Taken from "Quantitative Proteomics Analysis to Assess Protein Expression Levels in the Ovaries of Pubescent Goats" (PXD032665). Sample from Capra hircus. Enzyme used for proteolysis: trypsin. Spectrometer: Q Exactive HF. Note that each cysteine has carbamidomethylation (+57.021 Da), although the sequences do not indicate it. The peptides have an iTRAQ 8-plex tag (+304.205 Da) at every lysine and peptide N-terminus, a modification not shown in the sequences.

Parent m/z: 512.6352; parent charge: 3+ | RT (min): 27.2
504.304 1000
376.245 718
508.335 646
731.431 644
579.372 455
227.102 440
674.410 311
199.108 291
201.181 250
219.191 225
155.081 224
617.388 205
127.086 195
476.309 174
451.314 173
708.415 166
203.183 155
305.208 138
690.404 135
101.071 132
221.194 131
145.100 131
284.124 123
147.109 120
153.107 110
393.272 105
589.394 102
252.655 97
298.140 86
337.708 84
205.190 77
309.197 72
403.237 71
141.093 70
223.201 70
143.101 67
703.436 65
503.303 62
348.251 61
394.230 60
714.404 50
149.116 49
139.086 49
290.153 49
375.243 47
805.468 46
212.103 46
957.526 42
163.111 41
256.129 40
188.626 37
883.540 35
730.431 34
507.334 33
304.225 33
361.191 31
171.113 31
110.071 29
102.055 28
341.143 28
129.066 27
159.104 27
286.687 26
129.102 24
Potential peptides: {"AQLGGPEAGK": 0.99}
PTMs: only the fixed ones | Calculated monoisotopic mass: 1534.8929 Da | Error: -5.9 ppm | Share of listed intensity explained: 74% | Bonds covered: 9 of 9 | Neutral mass: 1534.884 Da | Residues the ladder does not order: none
Explained peaks: imm(Q) = 101.071, imm(E) = 102.055, int GP-CO = 127.086, int AG = 129.066, int GP = 155.081, int LG = 171.113, int PE-CO = 199.108, int GGP = 212.103, int PE = 227.102, int GPE = 284.124, int PEA = 298.140, cleaved tag = 305.208, int GGPE = 341.143, a1 = 348.251, b1 = 376.245, y5-H2O²⁺ = 394.230, y5²⁺ = 403.237, y1 = 451.314, a2 = 476.309, b2 = 504.304, y2 = 508.335, y3 = 579.372, a3 = 589.394, b3 = 617.388, b4 = 674.410, y4-H2O = 690.404, a5 = 703.436, y4 = 708.415, b5-NH3 = 714.404, b5 = 731.431, y5 = 805.468, b7 = 957.526